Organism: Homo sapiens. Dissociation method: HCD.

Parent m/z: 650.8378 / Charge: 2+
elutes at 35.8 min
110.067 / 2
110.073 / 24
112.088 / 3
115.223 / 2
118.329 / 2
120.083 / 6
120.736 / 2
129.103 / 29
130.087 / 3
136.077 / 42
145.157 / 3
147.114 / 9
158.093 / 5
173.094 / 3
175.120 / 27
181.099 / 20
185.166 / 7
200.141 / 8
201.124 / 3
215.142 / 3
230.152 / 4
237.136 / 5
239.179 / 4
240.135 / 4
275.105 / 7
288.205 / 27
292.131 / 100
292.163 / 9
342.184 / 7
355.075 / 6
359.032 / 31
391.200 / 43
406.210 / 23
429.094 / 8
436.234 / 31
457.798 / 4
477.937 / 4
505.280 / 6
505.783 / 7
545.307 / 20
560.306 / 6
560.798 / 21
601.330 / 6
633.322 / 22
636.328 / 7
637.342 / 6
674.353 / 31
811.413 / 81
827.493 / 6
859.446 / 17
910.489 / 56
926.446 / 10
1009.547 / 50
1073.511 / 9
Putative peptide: YQVVHEGAELR
Posterior probability: 99%
Mods: none | Calculated mass: 1299.6571 Da | Precursor error: +3.0 ppm | Protein: Tubulin monoglycylase TTLL3 (TTLL3, Q9Y4R7) | Precursor neutral mass: 1299.661 Da | Order not fixed by the main ion series: Y1-Q2, G7-E9
Fragment matches:
* 292.131 = b2
* 811.413 = y7
* 910.489 = y8
* 1009.547 = y9
* 391.200 = b3
* 136.077 = imm. Y
* 674.353 = y6
* 288.205 = y2
* 175.120 = y1
* 110.073 = imm. H
* 406.210 = y7++
* 560.798 = y10-NH3++
* 545.307 = y5
* 275.105 = b2-NH3
* 505.783 = y9++ M+1
* 560.306 = y10-H2O++
* 505.280 = y9++
* 158.093 = y1-NH3
* 237.136 = int(VH)
* 112.088 = imm. R-NH3